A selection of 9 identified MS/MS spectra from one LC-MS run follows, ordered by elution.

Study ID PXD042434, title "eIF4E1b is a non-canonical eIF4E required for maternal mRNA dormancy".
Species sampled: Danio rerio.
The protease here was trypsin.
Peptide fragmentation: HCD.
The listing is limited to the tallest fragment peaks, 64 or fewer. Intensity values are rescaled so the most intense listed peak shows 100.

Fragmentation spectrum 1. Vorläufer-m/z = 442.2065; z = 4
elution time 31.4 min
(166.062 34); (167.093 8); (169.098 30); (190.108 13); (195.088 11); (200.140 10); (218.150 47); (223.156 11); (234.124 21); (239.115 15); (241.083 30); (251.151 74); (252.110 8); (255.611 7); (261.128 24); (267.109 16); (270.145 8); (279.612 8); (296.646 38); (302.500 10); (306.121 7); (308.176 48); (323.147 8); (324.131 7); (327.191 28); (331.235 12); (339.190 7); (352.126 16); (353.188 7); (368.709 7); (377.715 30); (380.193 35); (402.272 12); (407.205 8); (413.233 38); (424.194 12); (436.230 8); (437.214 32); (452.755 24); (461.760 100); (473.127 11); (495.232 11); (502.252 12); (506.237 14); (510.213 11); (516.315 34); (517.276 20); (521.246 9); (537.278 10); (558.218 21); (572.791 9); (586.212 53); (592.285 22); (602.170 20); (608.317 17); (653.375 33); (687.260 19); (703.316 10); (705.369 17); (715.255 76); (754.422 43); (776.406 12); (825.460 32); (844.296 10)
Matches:
  IHEGC[+45.9877]EEPATHNALAK, probability 90%
Neutral mass: 1764.797 Da
Annotated peaks: 218.150 y2, 331.235 y3, 402.272 y4, 516.315 y5, 653.375 y6, 327.191 y6 2+, 754.422 y7, 377.715 y7 2+, 825.460 y8, 413.233 y8 2+, 461.760 y9 2+, 308.176 y9 3+, 251.151 b2, 380.193 b3, 437.214 b4, 586.212 b5, 715.255 b6, 844.296 b7, 200.140 y2-H2O, 368.709 y7-H2O 2+, 452.755 y9-H2O 2+, 517.276 y10-H2O 2+, 223.156 a2, 558.218 a5, 687.260 a6, 169.098 int. PA, 239.115 int. TH, 252.110 int. HN, 267.109 int. HE, 270.145 int. PAT, 306.121 int. HEG-H2O, 323.147 int. HNA, 324.131 int. HEG, 407.205 int. PATH, 424.194 int. ATHN, 436.230 int. HNAL, 473.127 int. HEGC[+45.9877], 521.246 int. PATHN, 592.285 int. PATHNA

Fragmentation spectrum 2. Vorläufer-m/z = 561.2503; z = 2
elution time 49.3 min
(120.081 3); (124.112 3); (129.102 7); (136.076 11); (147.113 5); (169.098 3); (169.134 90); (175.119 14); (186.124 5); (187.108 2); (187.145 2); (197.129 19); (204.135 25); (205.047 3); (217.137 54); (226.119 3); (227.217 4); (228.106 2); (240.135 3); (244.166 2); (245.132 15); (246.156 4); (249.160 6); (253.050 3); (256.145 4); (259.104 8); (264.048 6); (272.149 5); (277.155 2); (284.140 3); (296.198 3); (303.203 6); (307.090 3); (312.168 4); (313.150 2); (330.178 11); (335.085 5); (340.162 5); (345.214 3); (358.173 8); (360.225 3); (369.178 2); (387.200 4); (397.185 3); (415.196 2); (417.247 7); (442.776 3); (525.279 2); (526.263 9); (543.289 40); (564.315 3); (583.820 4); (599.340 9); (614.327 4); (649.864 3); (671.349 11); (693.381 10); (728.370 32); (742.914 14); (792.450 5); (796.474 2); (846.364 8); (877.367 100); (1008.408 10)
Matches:
  LMC[+45.9877]GGAPAAER, probability 90%
Neutral mass: 1120.486 Da
Annotated peaks: 175.119 y1, 543.289 y5, 272.149 y5 2+, 614.327 y6, 671.349 y7, 728.370 y8, 877.367 y9, 1008.408 y10, 245.132 b2, 358.173 y3-NH3, 525.279 y5-H2O, 526.263 y5-NH3, 217.137 a2, 169.098 int. AP, 226.119 int. GAP, 240.135 int. APA, 264.048 int. C[+45.9877]GG, 335.085 int. C[+45.9877]GGA, 369.178 int. PAAE

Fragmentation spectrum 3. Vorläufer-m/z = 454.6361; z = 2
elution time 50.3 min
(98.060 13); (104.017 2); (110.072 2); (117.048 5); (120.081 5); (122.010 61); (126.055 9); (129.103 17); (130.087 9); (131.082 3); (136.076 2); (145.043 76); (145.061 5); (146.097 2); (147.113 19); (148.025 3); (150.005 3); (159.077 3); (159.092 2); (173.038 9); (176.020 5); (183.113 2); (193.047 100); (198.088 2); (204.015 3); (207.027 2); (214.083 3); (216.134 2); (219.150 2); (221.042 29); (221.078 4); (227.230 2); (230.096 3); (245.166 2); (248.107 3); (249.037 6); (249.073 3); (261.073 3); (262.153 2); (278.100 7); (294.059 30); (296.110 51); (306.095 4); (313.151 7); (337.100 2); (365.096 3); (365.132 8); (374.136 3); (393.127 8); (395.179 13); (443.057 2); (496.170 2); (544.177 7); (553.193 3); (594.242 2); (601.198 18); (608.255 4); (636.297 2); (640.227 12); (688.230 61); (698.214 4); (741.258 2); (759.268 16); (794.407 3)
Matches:
  C[+45.9877]ASGC[+45.9877]VC[+45.9877]K, probability 90%
Neutral mass: 907.258 Da
Annotated peaks: 147.113 y1, 296.110 y2, 395.179 y3, 544.177 y4, 601.198 y5, 688.230 y6, 759.268 y7, 221.042 b2, 365.096 b4, 129.103 y1-H2O, 130.087 y1-NH3, 278.100 y2-H2O, 741.258 y7-H2O, 122.010 a1, 193.047 a2, 337.100 a4, 131.082 int. AS-CO, 145.061 int. SG, 159.077 int. AS, 207.027 int. GC[+45.9877], 221.078 int. C[+45.9877]V-CO, 249.073 int. C[+45.9877]V, 294.059 int. SGC[+45.9877], 306.095 int. GC[+45.9877]V, 393.127 int. SGC[+45.9877]V

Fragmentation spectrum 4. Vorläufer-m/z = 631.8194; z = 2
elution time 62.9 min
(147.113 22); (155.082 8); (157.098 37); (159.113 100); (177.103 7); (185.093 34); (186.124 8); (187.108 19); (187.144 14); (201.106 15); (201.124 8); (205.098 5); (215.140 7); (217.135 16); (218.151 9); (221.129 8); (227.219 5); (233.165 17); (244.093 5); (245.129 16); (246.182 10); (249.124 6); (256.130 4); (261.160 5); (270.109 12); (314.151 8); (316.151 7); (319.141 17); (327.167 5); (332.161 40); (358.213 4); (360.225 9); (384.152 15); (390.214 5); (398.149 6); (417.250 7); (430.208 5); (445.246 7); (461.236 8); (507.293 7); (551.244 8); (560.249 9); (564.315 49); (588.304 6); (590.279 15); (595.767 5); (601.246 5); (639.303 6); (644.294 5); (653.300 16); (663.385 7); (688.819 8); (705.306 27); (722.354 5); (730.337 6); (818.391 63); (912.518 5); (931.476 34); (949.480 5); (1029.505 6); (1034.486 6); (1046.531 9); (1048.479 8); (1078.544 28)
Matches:
  SPFILDENEAK, probability 99%
Modified residues: none
Intensity explained: 40%
Neutral mass: 1261.624 Da
Annotated peaks: 147.113 y1, 218.151 y2, 461.236 y4, 590.279 y5, 705.306 y6, 818.391 y7, 931.476 y8, 1078.544 y9, 588.304 y10 2+, 185.093 b2, 332.161 b3, 445.246 b4, 201.124 y2-NH3, 314.151 b3-H2O, 157.098 a2, 417.250 a4, 358.213 int. PFI

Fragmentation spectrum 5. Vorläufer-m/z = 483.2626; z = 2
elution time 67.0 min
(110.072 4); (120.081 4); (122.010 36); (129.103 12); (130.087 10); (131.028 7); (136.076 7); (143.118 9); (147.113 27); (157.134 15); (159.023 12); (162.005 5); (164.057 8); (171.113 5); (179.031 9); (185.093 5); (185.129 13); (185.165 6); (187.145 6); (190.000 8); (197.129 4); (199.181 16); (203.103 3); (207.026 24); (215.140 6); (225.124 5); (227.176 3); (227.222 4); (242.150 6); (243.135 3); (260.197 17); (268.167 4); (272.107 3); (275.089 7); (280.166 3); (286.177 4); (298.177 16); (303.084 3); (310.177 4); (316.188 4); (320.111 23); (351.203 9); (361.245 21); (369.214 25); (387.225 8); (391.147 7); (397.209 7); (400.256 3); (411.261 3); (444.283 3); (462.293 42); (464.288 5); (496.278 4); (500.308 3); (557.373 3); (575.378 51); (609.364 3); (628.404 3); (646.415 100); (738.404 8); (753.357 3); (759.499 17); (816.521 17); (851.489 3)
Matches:
  C[+45.9877]GLAITTIK, probability 90%
Neutral mass: 964.511 Da
Annotated peaks: 147.113 y1, 260.197 y2, 361.245 y3, 462.293 y4, 575.378 y5, 646.415 y6, 759.499 y7, 816.521 y8, 207.026 b2, 320.111 b3, 391.147 b4, 129.103 y1-H2O, 130.087 y1-NH3, 444.283 y4-H2O, 628.404 y6-H2O, 122.010 a1, 179.031 a2, 143.118 int. GL-CO, 157.134 int. LA-CO, 171.113 int. GL, 185.093 int. TT-H2O, 185.129 int. LA, 187.145 int. IT-CO, 197.129 int. IT-H2O, 203.103 int. TT, 215.140 int. IT, 242.150 int. GLA, 268.167 int. AIT-H2O, 286.177 int. AIT, 298.177 int. ITT-H2O, 316.188 int. ITT, 387.225 int. AITT

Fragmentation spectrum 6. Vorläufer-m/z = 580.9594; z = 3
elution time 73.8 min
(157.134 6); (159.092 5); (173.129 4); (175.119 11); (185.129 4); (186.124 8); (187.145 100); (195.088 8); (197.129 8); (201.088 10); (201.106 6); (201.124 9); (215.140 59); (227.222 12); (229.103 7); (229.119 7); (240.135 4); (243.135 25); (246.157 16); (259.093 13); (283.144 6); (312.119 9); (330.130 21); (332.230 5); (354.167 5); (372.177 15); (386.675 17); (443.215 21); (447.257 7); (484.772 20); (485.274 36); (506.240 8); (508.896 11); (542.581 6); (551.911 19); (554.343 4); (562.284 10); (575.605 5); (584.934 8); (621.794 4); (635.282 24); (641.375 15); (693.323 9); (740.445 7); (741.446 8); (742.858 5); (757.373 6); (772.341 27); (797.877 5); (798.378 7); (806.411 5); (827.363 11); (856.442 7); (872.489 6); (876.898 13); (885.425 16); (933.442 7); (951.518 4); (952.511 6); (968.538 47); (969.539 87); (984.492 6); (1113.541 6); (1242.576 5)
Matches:
  KQELEEVLHEMEAR, probability 99%
Modified residues: none
Intensity explained: 24%
Neutral mass: 1739.856 Da
Annotated peaks: 175.119 y1, 246.157 y2, 506.240 y4, 635.282 y5, 772.341 y6, 386.675 y6 2+, 885.425 y7, 443.215 y7 2+, 984.492 y8, 1113.541 y9, 1242.576 y10, 621.794 y10 2+, 742.858 y12 2+, 757.373 b6, 856.442 b7, 797.877 y13-H2O 2+, 798.378 y13-NH3 2+, 240.135 b2-NH3, 951.518 b8-H2O, 354.167 int. ELE-H2O, 372.177 int. ELE
Apparently also in the isolation window: TIIEEAIPMVSGPKPR (3+, m/z 579.99): 215.140 b2, 554.343 y5, 641.375 y6, 740.445 y7, 968.538 y9

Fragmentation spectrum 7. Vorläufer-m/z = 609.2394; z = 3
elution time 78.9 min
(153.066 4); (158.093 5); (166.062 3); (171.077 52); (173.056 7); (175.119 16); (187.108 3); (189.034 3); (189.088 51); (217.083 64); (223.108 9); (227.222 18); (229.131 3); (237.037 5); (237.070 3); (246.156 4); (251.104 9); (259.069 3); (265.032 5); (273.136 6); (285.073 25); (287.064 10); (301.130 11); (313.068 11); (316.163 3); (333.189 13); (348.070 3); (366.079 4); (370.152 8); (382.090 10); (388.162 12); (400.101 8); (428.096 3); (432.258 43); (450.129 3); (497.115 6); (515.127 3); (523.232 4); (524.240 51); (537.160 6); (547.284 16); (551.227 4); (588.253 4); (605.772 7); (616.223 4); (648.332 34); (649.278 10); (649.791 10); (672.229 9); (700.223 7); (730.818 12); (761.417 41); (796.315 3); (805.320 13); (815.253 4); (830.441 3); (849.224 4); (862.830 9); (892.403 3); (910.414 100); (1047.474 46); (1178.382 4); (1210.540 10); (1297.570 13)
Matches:
  TDC[+45.9877]YSYHC[+45.9877]LTDVSAR, probability 90%
Neutral mass: 1824.696 Da
Annotated peaks: 175.119 y1, 246.156 y2, 333.189 y3, 432.258 y4, 547.284 y5, 648.332 y6, 761.417 y7, 910.414 y8, 1047.474 y9, 524.240 y9 2+, 1210.540 y10, 605.772 y10 2+, 1297.570 y11, 730.818 y12 2+, 805.320 y13 2+, 862.830 y14 2+, 217.083 b2, 366.079 b3, 1178.382 b9, 158.093 y1-NH3, 229.131 y2-NH3, 316.163 y3-NH3, 892.403 y8-H2O, 796.315 y13-H2O 2+, 348.070 b3-H2O, 189.088 a2, 187.108 int. VS, 223.108 int. YS-CO, 237.037 int. DC[+45.9877]-CO, 251.104 int. YS, 259.069 int. HC[+45.9877]-CO, 265.032 int. DC[+45.9877], 273.136 int. YH-CO, 285.073 int. C[+45.9877]Y-CO, 287.064 int. HC[+45.9877], 301.130 int. YH, 313.068 int. C[+45.9877]Y, 370.152 int. SYH-H2O, 382.090 int. C[+45.9877]YS-H2O, 388.162 int. SYH, 400.101 int. C[+45.9877]YS, 428.096 int. DC[+45.9877]Y, 450.129 int. YHC[+45.9877], 515.127 int. DC[+45.9877]YS, 537.160 int. SYHC[+45.9877], 551.227 int. YSYH

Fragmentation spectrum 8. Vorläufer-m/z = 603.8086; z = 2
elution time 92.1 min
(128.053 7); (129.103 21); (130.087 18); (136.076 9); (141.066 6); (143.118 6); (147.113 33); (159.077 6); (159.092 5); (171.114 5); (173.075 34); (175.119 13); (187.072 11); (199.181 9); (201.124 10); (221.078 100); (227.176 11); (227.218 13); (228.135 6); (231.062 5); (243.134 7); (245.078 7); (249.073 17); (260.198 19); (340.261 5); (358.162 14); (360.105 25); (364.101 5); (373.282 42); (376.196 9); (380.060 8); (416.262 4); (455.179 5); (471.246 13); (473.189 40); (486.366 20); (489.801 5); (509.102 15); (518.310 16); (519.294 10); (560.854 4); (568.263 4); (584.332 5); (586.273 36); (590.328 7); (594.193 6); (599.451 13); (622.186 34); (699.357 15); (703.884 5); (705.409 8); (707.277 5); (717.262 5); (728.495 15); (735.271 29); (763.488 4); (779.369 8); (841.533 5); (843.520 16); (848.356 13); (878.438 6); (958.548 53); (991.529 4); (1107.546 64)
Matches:
  VC[+45.9877]DDELILIK, probability 90%
Neutral mass: 1205.603 Da
Annotated peaks: 147.113 y1, 260.198 y2, 373.282 y3, 486.366 y4, 599.451 y5, 728.495 y6, 843.520 y7, 958.548 y8, 1107.546 y9, 249.073 b2, 364.101 b3, 129.103 y1-H2O, 130.087 y1-NH3, 231.062 b2-H2O, 221.078 a2, 199.181 int. LI-CO, 227.176 int. LI, 243.134 int. EL, 245.078 int. DE, 340.261 int. LIL, 358.162 int. DEL, 360.105 int. DDE, 380.060 int. C[+45.9877]DD, 471.246 int. DELI, 473.189 int. DDEL, 509.102 int. C[+45.9877]DDE

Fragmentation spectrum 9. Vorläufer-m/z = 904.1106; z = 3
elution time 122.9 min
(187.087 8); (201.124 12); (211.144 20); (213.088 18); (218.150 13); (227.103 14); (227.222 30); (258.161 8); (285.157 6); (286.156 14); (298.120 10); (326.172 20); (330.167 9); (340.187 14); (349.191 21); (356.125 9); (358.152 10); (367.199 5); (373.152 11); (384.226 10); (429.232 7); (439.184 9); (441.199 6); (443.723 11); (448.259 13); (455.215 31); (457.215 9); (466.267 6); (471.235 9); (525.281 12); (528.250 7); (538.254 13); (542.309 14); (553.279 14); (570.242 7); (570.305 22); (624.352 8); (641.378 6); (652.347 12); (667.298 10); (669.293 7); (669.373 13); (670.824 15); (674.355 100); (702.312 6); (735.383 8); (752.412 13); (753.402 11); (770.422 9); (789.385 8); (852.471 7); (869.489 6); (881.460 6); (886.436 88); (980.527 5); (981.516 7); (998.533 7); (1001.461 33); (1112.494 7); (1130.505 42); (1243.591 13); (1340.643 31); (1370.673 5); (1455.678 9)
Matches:
  VWGNLVTVEWADPIEDPDPEVMAK, probability 99%
Modified residues: none
Intensity explained: 87%
Neutral mass: 2709.310 Da
Annotated peaks: 218.150 y2, 349.191 y3, 448.259 y4, 674.355 y6, 789.385 y7, 886.436 y8, 443.723 y8 2+, 1001.461 y9, 1130.505 y10, 1243.591 y11, 1340.643 y12, 670.824 y12 2+, 1455.678 y13, 286.156 b2, 457.215 b4, 570.305 b5, 669.373 b6, 770.422 b7, 869.489 b8, 998.533 b9, 1370.673 b12, 201.124 y2-NH3, 1112.494 y10-H2O, 553.279 b5-NH3, 652.347 b6-NH3, 752.412 b7-H2O, 753.402 b7-NH3, 852.471 b8-NH3, 980.527 b9-H2O, 258.161 a2, 542.309 a5, 641.378 a6, 211.144 int. PI, 213.088 int. DP, 227.103 int. PE, 285.157 int. GNL, 326.172 int. DPI, 330.167 int. TVE, 340.187 int. PIE, 358.152 int. WGN, 373.152 int. WAD, 384.226 int. GNLV, 429.232 int. VTVE, 439.184 int. PDPE, 441.199 int. DPEV, 455.215 int. DPIE, 471.235 int. WGNL, 528.250 int. PEVMA, 538.254 int. PDPEV, 667.298 int. PIEDPD, 669.293 int. PDPEVM